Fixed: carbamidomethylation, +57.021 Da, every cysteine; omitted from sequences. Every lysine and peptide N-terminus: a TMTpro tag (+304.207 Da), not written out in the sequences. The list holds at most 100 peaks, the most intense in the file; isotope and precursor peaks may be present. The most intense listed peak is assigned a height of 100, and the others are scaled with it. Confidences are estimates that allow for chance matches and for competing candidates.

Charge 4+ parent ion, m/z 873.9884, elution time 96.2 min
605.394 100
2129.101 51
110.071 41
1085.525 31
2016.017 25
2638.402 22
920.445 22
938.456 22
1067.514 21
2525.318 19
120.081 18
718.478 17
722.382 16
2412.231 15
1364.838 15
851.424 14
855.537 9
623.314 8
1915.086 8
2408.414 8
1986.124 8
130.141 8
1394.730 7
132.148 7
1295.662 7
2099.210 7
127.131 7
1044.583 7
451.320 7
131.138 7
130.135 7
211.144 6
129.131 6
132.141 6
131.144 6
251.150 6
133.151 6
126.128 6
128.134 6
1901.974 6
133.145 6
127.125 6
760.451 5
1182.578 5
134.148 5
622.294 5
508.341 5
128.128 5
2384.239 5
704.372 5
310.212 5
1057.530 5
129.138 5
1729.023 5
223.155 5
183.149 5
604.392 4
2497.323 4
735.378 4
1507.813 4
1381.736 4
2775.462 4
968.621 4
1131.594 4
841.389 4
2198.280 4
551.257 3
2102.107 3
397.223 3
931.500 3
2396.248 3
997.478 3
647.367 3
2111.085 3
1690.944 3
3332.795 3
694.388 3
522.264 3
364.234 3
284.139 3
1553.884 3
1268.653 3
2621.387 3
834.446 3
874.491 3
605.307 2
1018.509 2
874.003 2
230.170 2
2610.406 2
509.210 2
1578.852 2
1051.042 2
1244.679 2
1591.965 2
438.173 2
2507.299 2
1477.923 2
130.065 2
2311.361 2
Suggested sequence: GCTVESFPLVIAGEHNIPWLLHLPGK
Confidence: confident, 99%
PTMs: only the fixed ones
Monoisotopic mass: 3491.9248 Da
Error: -0.1 ppm
Share of listed intensity explained: 90%
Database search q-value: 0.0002
Order taken from the database: G1-C2, G13-E14, P18-W19
Annotation: H immonium at 110.07; F immonium at 120.08; reporter at 126.13; reporter at 127.13; reporter at 127.13; reporter at 128.13; reporter at 128.13; reporter at 129.13; reporter at 129.14; reporter at 130.14; reporter at 130.14; reporter at 131.14; reporter at 131.14; reporter at 132.14; reporter at 132.15; reporter at 133.15; reporter at 133.15; reporter at 134.15; int PL-CO at 183.15; int PL at 211.14; int LH-CO at 223.16; int LH at 251.15; int PW at 284.14; int PLV at 310.21; int LLH at 364.23; int IPW at 397.22; int GEHN at 438.17; y1+ at 451.32; y2+ at 508.34; b2+ at 522.26; b3-H2O+ at 605.31; y3+ at 605.39; b3+ at 623.31; int PWLLH at 647.37; a4+ at 694.39; b4-H2O+ at 704.37; y4+ at 718.48; b4+ at 722.38; int PWLLHL at 760.45; b5+ at 851.42; y5+ at 855.54; b6-H2O+ at 920.45; b6+ at 938.46; y6+ at 968.62; a7+ at 1057.53; b7-H2O+ at 1067.51; b7+ at 1085.53; b8+ at 1182.58; b9+ at 1295.66; y9+ at 1364.84; b10+ at 1394.73; y10+ at 1477.92; b11+ at 1507.81; b12+ at 1578.85; y11+ at 1591.97; y12+ at 1729.02; b15+ at 1901.97; y14+ at 1915.09; y15+ at 1986.12; b16+ at 2016.02; y16+ at 2099.21; b17-H2O+ at 2111.09; b17+ at 2129.10; y17+ at 2198.28; y18+ at 2311.36; a19+ at 2384.24; y19+ at 2408.41; b19+ at 2412.23; a20+ at 2497.32; b20-H2O+ at 2507.30; b20+ at 2525.32; a21+ at 2610.41; b21-NH3+ at 2621.39; b21+ at 2638.40; b22+ at 2775.46

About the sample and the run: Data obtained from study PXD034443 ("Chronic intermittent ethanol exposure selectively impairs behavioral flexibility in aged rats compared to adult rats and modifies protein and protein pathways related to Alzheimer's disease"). Source organism: Rattus norvegicus. Experimental condition: material: hippocampus; time: young adult (8 weeks old at start); tmt mix: ethanol gavage and water gavage rats; fraction: 17. The peptides result from digestion with trypsin. The data come from Q Exactive HF.